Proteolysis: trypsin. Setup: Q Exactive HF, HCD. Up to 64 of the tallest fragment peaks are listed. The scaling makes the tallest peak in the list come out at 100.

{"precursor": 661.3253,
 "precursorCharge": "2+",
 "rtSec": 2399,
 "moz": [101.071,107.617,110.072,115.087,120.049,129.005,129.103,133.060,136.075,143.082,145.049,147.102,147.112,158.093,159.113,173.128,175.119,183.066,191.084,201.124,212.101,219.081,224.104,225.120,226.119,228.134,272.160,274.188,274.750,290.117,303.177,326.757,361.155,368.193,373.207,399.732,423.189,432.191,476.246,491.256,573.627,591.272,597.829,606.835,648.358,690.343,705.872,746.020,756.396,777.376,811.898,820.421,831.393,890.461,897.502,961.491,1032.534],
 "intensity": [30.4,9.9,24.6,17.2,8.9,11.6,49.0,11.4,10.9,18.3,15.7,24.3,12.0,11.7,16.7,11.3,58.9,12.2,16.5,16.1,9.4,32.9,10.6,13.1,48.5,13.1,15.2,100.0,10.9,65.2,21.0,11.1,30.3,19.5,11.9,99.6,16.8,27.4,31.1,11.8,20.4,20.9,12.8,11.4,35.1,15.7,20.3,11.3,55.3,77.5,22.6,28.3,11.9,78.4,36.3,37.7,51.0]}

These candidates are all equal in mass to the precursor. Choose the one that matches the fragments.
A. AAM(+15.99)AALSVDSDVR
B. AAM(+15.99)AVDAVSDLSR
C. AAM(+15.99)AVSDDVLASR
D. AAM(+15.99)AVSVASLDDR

Answer: A (AAM(+15.99)AALSVDSDVR). b and y ions that find a matching peak: 13 for A, 6 for B, 6 for C and 6 for D.

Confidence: very high
Fragment annotation: a2 at 115.087; b2 at 143.082; y1-17 at 158.093; LS-28 internal at 173.128; y1 at 175.119; AM(+15.99)-28 internal at 191.084; LS internal at 201.124; AM(+15.99) internal at 219.081; b3-64 at 226.119; ALS internal at 272.160; y2 at 274.188; b3 at 290.117; b4 at 361.155; b5-64 at 368.193; b5 at 432.191; y4 at 476.246; y5 at 591.272; y6 at 690.343; y7 at 777.376; y8 at 890.461; y9 at 961.491; y10 at 1032.534